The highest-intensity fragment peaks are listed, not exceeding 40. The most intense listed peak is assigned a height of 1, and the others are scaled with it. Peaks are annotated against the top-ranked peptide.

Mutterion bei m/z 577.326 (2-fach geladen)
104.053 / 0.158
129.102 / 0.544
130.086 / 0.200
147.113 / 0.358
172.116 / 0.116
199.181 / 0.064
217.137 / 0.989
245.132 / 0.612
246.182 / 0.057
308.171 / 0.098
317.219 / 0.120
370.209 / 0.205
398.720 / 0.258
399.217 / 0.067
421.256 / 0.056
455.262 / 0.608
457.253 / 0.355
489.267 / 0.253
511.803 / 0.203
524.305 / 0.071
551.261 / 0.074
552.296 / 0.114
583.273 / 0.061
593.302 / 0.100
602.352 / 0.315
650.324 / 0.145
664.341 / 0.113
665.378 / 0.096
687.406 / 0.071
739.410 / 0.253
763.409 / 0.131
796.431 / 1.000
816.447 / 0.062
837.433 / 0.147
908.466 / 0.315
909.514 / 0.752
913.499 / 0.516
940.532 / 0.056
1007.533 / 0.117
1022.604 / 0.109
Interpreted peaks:
  104.053 imm M
  129.102 y1-H2O
  130.086 y1-NH3
  147.113 y1
  217.137 a2
  245.132 b2
  246.182 y2
  308.171 int(IGH)
  317.219 y3
  370.209 y7++
  398.720 y8++
  421.256 int(LIGH)
  455.262 y9++
  489.267 y5
  511.803 y10++
  524.305 a5
  552.296 b5
  602.352 y6
  665.378 b6
  739.410 y7
  796.431 y8
  837.433 b8
  908.466 b9
  909.514 y9
  1007.533 b10
  1022.604 y10
Potential peptides:
- MLIGHLGDAVK, probability 0.99
Modifications: none
Theoretical neutral mass: 1152.6325 Da
Share of listed intensity explained: 81%
Bonds covered: 9 of 10
Measured neutral mass: 1152.637 Da
Stretches of unproven order: G7-D8

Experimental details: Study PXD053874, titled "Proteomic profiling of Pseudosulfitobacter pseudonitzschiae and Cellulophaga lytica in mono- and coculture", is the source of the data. Species listed for the study: Cellulophaga lytica and Pseudosulfitobacter pseudonitzschiae. Conditions of this sample: material: cells from agar colonies; medium: RMAR agar (1.2% agar). enzyme=trypsin. Recorded with HCD fragmentation (instrument: Orbitrap Exploris 480).